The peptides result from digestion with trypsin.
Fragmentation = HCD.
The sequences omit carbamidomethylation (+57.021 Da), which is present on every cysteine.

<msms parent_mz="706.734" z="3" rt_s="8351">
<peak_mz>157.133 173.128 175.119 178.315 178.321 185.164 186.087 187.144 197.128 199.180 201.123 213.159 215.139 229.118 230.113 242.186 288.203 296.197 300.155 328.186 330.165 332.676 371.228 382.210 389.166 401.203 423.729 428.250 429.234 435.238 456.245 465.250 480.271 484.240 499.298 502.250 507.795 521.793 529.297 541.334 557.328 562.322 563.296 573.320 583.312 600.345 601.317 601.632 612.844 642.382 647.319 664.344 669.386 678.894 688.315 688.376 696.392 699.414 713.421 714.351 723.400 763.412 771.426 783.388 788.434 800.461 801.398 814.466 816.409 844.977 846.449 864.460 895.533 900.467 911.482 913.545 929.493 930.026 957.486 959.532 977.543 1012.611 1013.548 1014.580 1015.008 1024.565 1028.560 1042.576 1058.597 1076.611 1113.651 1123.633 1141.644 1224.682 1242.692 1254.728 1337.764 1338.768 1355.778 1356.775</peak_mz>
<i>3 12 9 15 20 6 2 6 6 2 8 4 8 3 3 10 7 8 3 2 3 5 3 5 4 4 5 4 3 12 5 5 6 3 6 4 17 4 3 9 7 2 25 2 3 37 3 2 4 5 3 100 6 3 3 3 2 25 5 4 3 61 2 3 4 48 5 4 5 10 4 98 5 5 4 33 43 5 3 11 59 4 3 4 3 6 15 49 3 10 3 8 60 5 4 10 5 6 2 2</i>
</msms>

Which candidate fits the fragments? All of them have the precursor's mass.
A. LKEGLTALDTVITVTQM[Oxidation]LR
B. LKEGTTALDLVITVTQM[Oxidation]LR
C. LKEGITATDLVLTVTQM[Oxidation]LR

Best fit: C
Matched fragment ions of the b and y series: 22 for A, 23 for B and 25 for C.

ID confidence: 0.99
Identified fragments: y_1 (175.12), y_2 (288.20), y_3 (435.24), y_4 (563.30), y_5 (664.34), y_5^2+ (332.68), y_6 (763.41), y_6^2+ (382.21), y_7 (864.46), y_8 (977.54), y_9 (1076.61), b_2 (242.19), b_3 (371.23), b_4 (428.25), b_5 (541.33), b_6 (642.38), b_7 (713.42), b_8 (814.47), b_9 (929.49), b_9^2+ (465.25), b_10 (1042.58), b_10^2+ (521.79), b_11 (1141.64), b_12 (1254.73), b_13 (1355.78), y_4-CH4SO (499.30), y_5-CH4SO (600.35), y_5-NH3 (647.32), y_6-CH4SO (699.41), y_7-CH4SO (800.46), y_7-H2O (846.45), y_7-H2O^2+ (423.73), y_8-CH4SO (913.55), y_8-H2O (959.53), y_8-H2O^2+ (480.27), y_9-CH4SO (1012.61), y_9-H2O (1058.60), b_7-NH3 (696.39), b_9-H2O (911.48), b_9-H2O^2+ (456.25), b_10-H2O (1024.57), b_11-H2O (1123.63), b_11-H2O^2+ (562.32), b_13-H2O (1337.76), b_13-H2O^2+ (669.39), a_10 (1014.58), a_11 (1113.65), int. TV-CO (173.13), int. LV-CO (185.16), int. IT-CO (187.14), int. IT-H2O (197.13), int. TV (201.12), int. LV (213.16), int. IT (215.14), int. DL (229.12), int. TQ (230.11), int. EGI (300.16), int. DLV (328.19), int. TDL (330.17), int. TATD (389.17), int. EGIT (401.20), int. TDLV (429.23), b_13-H2O 13C (1338.77), b_13 13C (1356.78)